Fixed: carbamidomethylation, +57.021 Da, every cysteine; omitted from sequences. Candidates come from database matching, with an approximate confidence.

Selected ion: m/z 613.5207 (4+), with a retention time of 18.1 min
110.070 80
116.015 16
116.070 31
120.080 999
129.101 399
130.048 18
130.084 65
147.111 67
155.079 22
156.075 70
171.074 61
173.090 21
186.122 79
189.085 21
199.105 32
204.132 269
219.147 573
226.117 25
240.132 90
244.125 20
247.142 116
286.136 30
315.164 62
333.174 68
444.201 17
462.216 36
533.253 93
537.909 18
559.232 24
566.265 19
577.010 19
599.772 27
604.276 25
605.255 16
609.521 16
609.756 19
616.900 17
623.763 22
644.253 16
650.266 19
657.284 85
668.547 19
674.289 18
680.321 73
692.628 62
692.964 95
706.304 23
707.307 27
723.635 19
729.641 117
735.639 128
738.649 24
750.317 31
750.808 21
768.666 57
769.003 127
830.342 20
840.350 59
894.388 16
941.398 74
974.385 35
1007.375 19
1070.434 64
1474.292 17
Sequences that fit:
1. FVEKCCKADDKETCFAEEGK (99%)
Modifications: only the fixed ones | Theoretical neutral mass: 2450.0552 Da | Precursor error: -0.6 ppm | Bonds covered: 17 of 19 | Protein: Albumin (ALB, P02768) | Residues: 578-597 | Observed mass: 2450.054 Da | Residues the ladder does not order: C6-K7, A8-D9
Identified fragments: 147.111 is y1 | 204.132 is y2 | 333.174 is y3 | 462.216 is y4 | 533.253 is y5 | 680.321 is y6 | 840.350 is y7 | 941.398 is y8 | 1070.434 is y9 | 599.772 is y10^2 | 657.284 is y11^2 | 750.317 is y13^2 | 894.388 is y15^2 | 974.385 is y16^2 | 692.628 is y17^3 | 735.639 is y18^3 | 768.666 is y19^3 | 247.142 is b2 | 537.909 is b13^3 | 129.101 is y1-18 | 130.084 is y1-17 | 186.122 is y2-18 | 315.164 is y3-18 | 444.201 is y4-18 | 244.125 is b4-17^2 | 219.147 is a2 | 120.080 is F immonium | 692.964 is y17^3 iso1 | 769.003 is y19^3 iso1

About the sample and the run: Organism of origin: Homo sapiens. Precursor fragmentation: HCD.